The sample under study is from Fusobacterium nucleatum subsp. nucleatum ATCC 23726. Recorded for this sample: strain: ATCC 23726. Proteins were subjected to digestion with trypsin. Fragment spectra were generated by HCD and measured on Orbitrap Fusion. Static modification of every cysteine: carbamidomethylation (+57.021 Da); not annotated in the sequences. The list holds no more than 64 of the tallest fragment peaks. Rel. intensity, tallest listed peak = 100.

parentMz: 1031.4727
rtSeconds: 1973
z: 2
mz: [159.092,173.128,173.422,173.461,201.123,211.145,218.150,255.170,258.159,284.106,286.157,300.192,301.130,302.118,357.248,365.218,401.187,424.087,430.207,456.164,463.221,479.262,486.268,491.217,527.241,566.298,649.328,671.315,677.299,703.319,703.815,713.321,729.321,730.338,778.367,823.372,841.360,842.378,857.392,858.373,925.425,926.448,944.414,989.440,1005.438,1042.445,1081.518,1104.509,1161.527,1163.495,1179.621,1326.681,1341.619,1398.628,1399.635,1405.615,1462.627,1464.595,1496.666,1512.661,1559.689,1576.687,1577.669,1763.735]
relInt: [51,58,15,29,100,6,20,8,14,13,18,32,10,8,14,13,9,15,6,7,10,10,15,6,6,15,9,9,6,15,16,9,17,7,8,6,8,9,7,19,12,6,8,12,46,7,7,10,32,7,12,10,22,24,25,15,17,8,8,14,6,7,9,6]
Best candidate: TVVWNGPM(ox)GVFEM(diox)SNFAK (prob. 85%)
Modified residues: oxidation on M8 and dioxidation on M13 | Elemental formula: C92H136N22O28S2 | Monoisotopic mass: 2060.9336 Da | Share of listed intensity explained: 62% | Backbone bonds with an ion: 14 of 17 | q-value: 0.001 | From protein: Phosphoglycerate kinase (pgk, Q8RFN7) | Observed mass: 2060.931 Da
Peaks accounted for: 201.123 (b2), 173.128 (a2), 159.092 (Imm-W), 1005.438 (y8), 1161.527 (y10), 300.192 (b3), 1341.619 (y12-CH4SO), 218.150 (y2), 858.373 (y7), 286.157 (internal VW), 1462.627 (y13), 729.321 (y6), 703.815 (y12++ iso1), 1405.615 (y12), 703.319 (y12++), 486.268 (b4), 566.298 (y5), 258.159 (internal VW-CO), 365.218 (y3), 301.130 (internal WN), 479.262 (y4), 1104.509 (y9), 401.187 (internal PM(ox)GV), 671.315 (y12-CH4SO++), 302.118 (internal GPM(ox)), 1496.666 (b13), 1576.687 (y14), 677.299 (internal PM(ox)GVFE)